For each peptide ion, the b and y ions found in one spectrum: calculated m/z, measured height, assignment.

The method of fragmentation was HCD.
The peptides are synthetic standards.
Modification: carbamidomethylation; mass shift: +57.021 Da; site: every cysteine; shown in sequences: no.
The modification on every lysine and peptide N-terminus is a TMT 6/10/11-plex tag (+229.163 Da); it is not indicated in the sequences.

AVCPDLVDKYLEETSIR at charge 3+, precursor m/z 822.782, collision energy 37
(684.390 1000) (y9++)
(175.119 646) (y1)
(772.386 625) (b5)
(301.207 604) (b1)
(847.980 583) (y12++)
(560.306 479) (b3)
(400.276 458) (b2)
(1099.566 292) (b8)
(728.915 271) (b9++)
(476.283 250) (y4)
(954.020 250) (y14++)
(1034.035 250) (y15++)
(810.447 229) (b10++)
(931.510 208) (b12++)
(605.325 188) (y5)
(791.438 188) (y11++)
(1010.515 167) (y8)
(1146.614 167) (b16++)
(741.904 146) (y10++)
(847.452 146) (y7)
(885.470 146) (b6)
(996.032 125) (b13++)
(1083.569 125) (y16++)
(734.368 104) (y6)
(866.989 104) (b11++)
(984.539 104) (b7)
(1046.555 104) (b14++)
(1367.773 83) (y9)
(1482.800 83) (y10)
(375.235 62) (y3)
(1090.072 62) (b15++)
(288.203 42) (y2)
(905.493 42) (y13++)

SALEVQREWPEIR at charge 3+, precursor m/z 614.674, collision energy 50
(175.119 1000) (y1)
(388.239 720) (b2)
(630.366 700) (b4)
(288.203 680) (y2)
(501.323 530) (b3)
(317.202 320) (b1)
(514.298 210) (y4)
(700.378 140) (y5)
(729.434 120) (b5)
(507.301 100) (b7++)
(571.822 80) (b8++)
(857.493 60) (b6)
(829.420 50) (y6)
(417.246 30) (y3)
(985.521 20) (y7)
(257.653 10) (y4++)
(664.862 10) (b9++)
(763.410 10) (y12++)

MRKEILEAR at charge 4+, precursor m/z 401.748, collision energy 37
(175.119 1000) (y1)
(246.156 1000) (y2)
(488.283 640) (y4)
(375.199 480) (y3)
(601.367 450) (y5)
(335.209 410) (b4+++)
(453.613 310) (b7+++)
(410.598 160) (b6+++)
(372.904 150) (b5+++)
(730.409 150) (y6)
(361.211 140) (b1)
(544.337 110) (y7++)
(259.160 90) (b2++)
(517.312 60) (b2)
(558.852 50) (b5++)
(679.915 50) (b7++)
(244.645 30) (y4++)
(292.195 20) (b3+++)